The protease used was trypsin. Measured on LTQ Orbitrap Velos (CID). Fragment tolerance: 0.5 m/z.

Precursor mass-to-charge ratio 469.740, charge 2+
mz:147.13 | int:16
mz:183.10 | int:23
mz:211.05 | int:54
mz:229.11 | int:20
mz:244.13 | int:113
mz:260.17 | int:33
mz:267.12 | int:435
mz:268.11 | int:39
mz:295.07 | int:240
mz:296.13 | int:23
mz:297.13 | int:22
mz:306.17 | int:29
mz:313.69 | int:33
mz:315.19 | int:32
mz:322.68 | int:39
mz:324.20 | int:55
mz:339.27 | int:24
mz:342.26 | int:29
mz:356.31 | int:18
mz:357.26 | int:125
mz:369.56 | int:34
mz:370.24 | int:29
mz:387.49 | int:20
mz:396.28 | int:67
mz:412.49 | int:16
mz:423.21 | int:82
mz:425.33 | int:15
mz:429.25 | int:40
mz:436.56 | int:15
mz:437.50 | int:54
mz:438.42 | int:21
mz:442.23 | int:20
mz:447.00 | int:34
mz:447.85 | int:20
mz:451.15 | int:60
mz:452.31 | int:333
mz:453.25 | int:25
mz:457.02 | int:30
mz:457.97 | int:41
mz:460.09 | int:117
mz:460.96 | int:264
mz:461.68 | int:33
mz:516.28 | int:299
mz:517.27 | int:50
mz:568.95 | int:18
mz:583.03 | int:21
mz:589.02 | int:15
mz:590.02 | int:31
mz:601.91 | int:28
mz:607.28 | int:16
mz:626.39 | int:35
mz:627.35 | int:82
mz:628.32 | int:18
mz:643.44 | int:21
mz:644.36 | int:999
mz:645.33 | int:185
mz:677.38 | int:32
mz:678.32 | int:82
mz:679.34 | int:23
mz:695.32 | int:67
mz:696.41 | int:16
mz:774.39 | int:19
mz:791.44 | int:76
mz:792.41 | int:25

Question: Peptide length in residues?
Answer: 8 residues long.

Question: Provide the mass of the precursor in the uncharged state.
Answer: Taking the proton mass 1.00728 off the m/z and then multiplying by 2 gives 937.465 Da.

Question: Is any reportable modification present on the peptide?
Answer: No, none to report.

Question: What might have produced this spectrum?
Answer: FFQSNAPK (very strong, 99%)

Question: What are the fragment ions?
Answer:
- y1+, 147.13
- y2+, 244.13
- a2+, 267.12
- b2+, 295.07
- y3+, 315.19
- y6++, 322.68
- b3+, 423.21
- y4+, 429.25
- precursor-H2O++, 460.96
- y5+, 516.28
- y5+ iso1, 517.27
- y6-H2O+, 626.39
- y6-NH3+, 627.35
- y6-NH3+ iso1, 628.32
- y6+, 644.36
- y6+ iso1, 645.33
- b6-H2O+, 677.38
- b6-NH3+, 678.32
- b6-NH3+ iso1, 679.34
- b6+, 695.32
- b6+ iso1, 696.41
- y7+, 791.44
- b7+, 792.41

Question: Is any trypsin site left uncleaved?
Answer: The peptide contains none.

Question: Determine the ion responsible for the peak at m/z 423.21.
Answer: The ion b3+ gives the peak at m/z 423.21; it corresponds to the first 3 residues (FFQ), charge 1+.

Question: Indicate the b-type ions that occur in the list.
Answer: b2, b3, b6 and b7.

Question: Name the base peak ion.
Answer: m/z 644.36 = y6+; the last 6 residues (QSNAPK), charge 1+.